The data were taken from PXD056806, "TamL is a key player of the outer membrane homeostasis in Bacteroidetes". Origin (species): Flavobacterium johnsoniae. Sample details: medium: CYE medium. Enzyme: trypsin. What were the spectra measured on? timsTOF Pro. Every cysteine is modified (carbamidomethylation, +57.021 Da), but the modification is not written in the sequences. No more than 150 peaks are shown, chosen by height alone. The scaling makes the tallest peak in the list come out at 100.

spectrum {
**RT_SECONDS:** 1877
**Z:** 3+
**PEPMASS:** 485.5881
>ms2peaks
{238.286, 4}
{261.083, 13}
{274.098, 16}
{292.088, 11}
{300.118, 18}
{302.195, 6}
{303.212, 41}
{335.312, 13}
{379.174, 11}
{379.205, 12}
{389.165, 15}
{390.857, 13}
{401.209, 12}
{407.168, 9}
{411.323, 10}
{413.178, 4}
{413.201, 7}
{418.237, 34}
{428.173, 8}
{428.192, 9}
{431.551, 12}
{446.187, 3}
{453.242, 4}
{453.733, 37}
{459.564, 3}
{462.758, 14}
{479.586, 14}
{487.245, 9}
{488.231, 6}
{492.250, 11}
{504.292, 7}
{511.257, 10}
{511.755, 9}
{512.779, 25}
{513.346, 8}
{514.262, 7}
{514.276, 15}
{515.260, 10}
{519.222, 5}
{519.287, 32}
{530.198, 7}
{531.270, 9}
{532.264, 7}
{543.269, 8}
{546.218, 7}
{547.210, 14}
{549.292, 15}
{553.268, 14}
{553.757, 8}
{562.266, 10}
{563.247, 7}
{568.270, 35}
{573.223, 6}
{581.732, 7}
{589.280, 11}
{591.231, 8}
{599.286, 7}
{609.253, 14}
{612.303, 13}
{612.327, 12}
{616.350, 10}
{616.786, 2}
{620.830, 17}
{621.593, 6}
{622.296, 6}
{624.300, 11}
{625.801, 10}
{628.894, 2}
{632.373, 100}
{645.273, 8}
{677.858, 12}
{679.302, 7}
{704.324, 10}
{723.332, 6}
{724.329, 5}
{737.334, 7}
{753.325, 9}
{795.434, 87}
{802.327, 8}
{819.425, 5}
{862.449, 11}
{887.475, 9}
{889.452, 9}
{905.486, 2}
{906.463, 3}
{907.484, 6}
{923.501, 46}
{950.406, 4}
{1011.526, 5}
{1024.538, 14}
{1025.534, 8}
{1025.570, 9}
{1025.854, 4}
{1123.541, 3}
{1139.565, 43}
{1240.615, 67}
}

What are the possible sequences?
1. TLTDTQYLTDKR: 0.99

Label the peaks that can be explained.
303.212	y2+
401.209	y3-NH3+
413.201	b4-H2O+
418.237	y3+
446.187	internal-TDTQ
453.242	y7-H2O++
453.733	y7-NH3++
479.586	precursor-H2O+++
512.779	y8++
519.287	y4+
532.264	b5+
612.303	y10-NH3++
632.373	y5+
795.434	y6+
905.486	y7-H2O+
906.463	y7-NH3+
923.501	y7+
1024.538	y8+
1025.534	y8+ isotope
1139.565	y9+
1240.615	y10+

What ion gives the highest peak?
The ion observed at m/z 632.373 is y5+. It represents the last 5 residues (LTDKR), charge 1+.

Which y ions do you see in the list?
y2, y3, y4, y5, y6, y7, y8, y9 and y10.

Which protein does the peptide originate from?
Cytochrome-c peroxidase (BKM63_01095, A0A1J7BYX1), residues 333 to 344; number of other genes with the same peptide: 1.

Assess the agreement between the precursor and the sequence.
The error is +0.8 ppm, given a calculated m/z of 485.5877.